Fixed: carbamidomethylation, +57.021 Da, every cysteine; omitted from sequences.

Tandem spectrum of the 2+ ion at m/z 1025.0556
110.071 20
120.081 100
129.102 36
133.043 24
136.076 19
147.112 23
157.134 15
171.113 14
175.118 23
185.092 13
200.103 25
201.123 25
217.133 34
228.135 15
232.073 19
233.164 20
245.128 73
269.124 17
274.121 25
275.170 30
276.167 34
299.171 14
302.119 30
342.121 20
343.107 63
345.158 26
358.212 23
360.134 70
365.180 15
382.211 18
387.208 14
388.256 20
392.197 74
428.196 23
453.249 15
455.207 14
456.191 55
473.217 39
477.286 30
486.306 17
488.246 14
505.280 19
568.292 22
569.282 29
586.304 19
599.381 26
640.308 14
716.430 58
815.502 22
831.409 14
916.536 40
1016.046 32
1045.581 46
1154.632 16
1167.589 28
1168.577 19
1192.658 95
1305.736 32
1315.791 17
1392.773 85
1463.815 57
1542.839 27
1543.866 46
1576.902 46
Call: QACILASIFETVGSALLGAK
Certainty: 0.99
Monoisotopic mass: 2048.0976 Da; Error: -0.5 ppm; Share of listed intensity explained: 62%; Protein: Sodium-dependent phosphate transporter 1 (Slc20a1, Q61609); Residues: 65-84; Measured neutral mass: 2048.097 Da
Peak assignments: imm(F) = 120.081 | y1-18 = 129.102 | imm(C(cam)) = 133.043 | y1 = 147.112 | internal-LG = 171.113 | b2 = 200.103 | y2-17 = 201.123 | internal-AC = 232.073 | internal-CI = 274.121 | y3 = 275.170 | b3-18 = 342.121 | b3-17 = 343.107 | internal-ACI = 345.158 | b3 = 360.134 | internal-CIL = 387.208 | y4 = 388.256 | b4-18 = 455.207 | b4-17 = 456.191 | b4 = 473.217 | b5-18 = 568.292 | b5-17 = 569.282 | b5 = 586.304 | b6-17 = 640.308 | y8 = 716.430 | y9 = 815.502 | y10 = 916.536 | precursor-18^2 = 1016.046 | y11 = 1045.581 | y12 = 1192.658 | y13 = 1305.736 | y14 = 1392.773 | y15 = 1463.815 | y16 = 1576.902

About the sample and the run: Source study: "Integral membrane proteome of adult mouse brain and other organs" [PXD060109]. The material is from Mus musculus. Conditions of this sample: genotype: wild type; material: forebrain; extract: integral membrane fraction (carbonate-extracted); time: adult. The proteins underwent trypsin digestion.